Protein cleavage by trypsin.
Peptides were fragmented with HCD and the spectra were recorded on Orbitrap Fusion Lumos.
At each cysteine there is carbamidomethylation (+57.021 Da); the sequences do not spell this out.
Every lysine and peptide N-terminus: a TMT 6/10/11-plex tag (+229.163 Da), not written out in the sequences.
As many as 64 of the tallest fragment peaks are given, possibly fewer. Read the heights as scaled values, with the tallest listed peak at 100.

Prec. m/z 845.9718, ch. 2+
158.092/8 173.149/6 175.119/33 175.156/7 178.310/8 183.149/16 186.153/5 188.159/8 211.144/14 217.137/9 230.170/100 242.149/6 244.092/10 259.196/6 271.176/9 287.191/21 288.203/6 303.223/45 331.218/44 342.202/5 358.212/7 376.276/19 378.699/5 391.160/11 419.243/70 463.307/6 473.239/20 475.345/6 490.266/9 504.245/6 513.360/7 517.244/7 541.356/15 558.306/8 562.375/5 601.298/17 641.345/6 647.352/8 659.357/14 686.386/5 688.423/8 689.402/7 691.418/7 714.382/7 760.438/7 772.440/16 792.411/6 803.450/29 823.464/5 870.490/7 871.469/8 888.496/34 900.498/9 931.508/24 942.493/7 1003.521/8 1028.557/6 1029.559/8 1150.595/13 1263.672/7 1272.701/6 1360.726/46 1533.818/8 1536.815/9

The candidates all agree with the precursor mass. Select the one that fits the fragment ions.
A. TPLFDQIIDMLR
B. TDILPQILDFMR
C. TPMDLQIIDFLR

A, sequence TPLFDQIIDMLR.

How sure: very strong
Identified fragments:
y1 +R	175.119
y2 +L	288.203
y3 +M	419.243
y5 +ID	647.352
y6 +I	760.438
y7 +Q	888.496
y8 +D	1003.521
y9 +F	1150.595
y10 +L	1263.672
y11 +P	1360.726
b1 +T	331.218
b3 +PL	541.356
b4 +F	688.423
b5 +D	803.450
b6 +Q	931.508
b9 +IID	1272.701
y1-NH3	158.092
y2-NH3	271.176
y4-NH3	517.244
y7-H2O	870.490
y7-NH3	871.469
a1	303.223
a3	513.360
int PL-CO	183.149
int PL	211.144
int QI	242.149
int DQ	244.092
int IID	342.202
int PLF	358.212
int FDQ	391.160
int PLFD	473.239
int LFDQ	504.245
int PLFDQ	601.298
int PLFDQI	714.382
intact tag	230.170
Probably co-isolated: AQETLQQLTSVLGLMESVK, charge 3, m/z 845.15; its peaks: y1 376.276, y2 475.345, b3 558.306, y3 562.375, b4 659.357, y4 691.418, b5 772.440, b6 900.498, b7 1028.557